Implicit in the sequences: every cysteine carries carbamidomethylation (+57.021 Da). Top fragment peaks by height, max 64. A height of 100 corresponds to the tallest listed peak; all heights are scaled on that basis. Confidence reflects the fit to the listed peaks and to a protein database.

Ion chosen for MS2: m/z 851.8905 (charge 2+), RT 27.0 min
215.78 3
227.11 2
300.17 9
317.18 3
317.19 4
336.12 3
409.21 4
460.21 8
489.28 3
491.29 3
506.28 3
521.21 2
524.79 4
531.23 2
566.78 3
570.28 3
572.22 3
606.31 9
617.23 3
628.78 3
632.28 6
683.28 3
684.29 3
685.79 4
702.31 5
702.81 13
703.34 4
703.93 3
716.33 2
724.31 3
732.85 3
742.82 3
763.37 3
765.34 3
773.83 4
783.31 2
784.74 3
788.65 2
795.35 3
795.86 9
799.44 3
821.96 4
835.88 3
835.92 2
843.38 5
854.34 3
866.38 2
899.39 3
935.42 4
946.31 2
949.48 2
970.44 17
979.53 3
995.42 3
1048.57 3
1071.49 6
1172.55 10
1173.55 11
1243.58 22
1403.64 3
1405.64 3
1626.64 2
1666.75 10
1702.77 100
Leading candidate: LWCATTSNYDTDKK (high, 99%)
PTMs: only the fixed ones
Formula: C73H111N19O26S
Monoisotopic mass: 1701.7668 Da
Explained intensity: 58%
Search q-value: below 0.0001
Peak labels: b2 at 300.17; b3 at 460.21; y4 at 491.29; b4 at 531.23; y5 at 606.31; b5 at 632.28; y12 2+ at 702.31; y13 2+ at 795.35; p-NH3 2+ at 843.38; y7-NH3 at 866.38; y8 at 970.44; y9 at 1071.49; y10 at 1172.55; y10 M+1 at 1173.55; y11 at 1243.58; y12 at 1403.64; p at 1702.77

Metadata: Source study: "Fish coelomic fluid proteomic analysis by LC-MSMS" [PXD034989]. Proteins were digested with trypsin. Data were collected on timsTOF Pro.